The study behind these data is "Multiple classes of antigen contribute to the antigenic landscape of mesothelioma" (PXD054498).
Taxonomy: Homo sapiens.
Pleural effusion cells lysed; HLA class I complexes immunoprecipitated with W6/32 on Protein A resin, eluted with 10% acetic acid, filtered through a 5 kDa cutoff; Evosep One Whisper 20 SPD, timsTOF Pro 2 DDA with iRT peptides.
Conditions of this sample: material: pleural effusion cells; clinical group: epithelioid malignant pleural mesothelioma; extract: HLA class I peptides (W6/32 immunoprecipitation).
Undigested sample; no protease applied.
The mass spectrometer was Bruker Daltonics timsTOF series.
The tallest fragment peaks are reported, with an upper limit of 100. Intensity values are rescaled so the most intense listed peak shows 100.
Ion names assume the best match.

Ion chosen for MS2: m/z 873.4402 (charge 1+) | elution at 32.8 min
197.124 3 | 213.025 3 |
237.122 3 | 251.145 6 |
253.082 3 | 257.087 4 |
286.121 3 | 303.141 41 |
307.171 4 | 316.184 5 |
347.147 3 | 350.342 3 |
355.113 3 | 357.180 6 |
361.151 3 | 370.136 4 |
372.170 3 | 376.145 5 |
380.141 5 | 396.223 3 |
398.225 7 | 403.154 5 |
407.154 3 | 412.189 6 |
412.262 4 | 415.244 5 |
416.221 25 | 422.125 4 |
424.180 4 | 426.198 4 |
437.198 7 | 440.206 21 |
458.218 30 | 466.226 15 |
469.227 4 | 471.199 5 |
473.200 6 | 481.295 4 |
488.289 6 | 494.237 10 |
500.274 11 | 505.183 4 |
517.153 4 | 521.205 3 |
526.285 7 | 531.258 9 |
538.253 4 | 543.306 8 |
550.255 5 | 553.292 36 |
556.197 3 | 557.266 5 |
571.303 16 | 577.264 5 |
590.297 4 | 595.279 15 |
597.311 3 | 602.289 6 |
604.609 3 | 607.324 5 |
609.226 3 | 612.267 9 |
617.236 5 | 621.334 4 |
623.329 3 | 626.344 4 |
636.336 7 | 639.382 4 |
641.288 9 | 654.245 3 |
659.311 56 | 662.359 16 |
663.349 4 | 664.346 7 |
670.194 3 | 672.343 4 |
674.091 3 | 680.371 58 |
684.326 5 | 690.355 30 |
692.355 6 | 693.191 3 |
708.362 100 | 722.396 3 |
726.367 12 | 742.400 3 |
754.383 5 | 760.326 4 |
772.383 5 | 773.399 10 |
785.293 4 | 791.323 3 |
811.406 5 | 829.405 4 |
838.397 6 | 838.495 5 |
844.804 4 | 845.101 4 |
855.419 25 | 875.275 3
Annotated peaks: 251.145 is internal LH, 303.141 is y2, 416.221 is y3, 440.206 is b5-H2O, 458.218 is b5, 531.258 is y4, 543.306 is a6, 553.292 is b6-H2O, 571.303 is b6, 602.289 is y5, 641.288 is y6-H2O, 659.311 is y6, 680.371 is a7, 690.355 is b7-H2O, 708.362 is b7, 754.383 is y7-H2O, 772.383 is y7, 855.419 is parent-H2O
Putative peptide: TIGADLHF 99%
Modifications: none
Formula: C40H60N10O12
Bonds covered: 7 of 7
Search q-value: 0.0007
Source protein: Phospholipid transfer protein (PLTP, P55058)
Protein's organism: Homo sapiens